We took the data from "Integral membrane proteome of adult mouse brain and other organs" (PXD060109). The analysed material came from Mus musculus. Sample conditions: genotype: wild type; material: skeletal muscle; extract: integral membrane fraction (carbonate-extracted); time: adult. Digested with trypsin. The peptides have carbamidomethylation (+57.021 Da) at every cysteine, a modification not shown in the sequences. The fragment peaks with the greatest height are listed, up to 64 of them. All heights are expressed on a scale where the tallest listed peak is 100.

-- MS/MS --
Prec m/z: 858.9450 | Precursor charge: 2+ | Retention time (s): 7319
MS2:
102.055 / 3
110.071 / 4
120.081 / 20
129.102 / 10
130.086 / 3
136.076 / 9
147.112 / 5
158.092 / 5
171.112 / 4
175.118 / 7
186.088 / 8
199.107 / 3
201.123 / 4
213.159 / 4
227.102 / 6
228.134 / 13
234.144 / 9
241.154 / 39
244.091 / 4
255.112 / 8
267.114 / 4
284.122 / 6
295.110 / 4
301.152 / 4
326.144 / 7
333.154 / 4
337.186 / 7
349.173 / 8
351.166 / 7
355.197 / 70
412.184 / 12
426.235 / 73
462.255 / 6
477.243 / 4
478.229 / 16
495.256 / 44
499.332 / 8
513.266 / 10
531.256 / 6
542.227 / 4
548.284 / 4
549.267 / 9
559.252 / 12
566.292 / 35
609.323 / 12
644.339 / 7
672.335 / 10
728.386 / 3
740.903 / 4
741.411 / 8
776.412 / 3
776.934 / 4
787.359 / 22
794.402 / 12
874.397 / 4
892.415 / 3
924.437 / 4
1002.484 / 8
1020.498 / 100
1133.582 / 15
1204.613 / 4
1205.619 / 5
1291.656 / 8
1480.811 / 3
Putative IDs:
1. [Formyl]-VLNASAIPEGQFIDSK, probability 90%
Formula: C76H121N19O26 | Calculated mass: 1715.8730 Da | Bond coverage: 12 of 15 | Precursor neutral mass: 1715.875 Da
What each peak is: Imm-E at 102.055, Imm-F at 120.081, y1-H2O at 129.102, y1-NH3 at 130.086, y1 at 147.112, internal NA-CO at 158.092, internal NA at 186.088, internal PE-CO at 199.107, a2 at 213.159, internal PE at 227.102, internal LN at 228.134, y2 at 234.144, b2 at 241.154, internal PEG at 284.122, internal GQF at 333.154, b3-H2O at 337.186, y3 at 349.173, b3 at 355.197, internal PEGQ at 412.184, b4 at 426.235, y4 at 462.255, b5-H2O at 495.256, b5 at 513.266, internal PEGQF at 559.252, b6-H2O at 566.292, y5 at 609.323, internal PEGQFI at 672.335, y7 at 794.402, y9-H2O at 1002.484, y9 at 1020.498, y10 at 1133.582, y11 at 1204.613, y11 isotope at 1205.619, y12 at 1291.656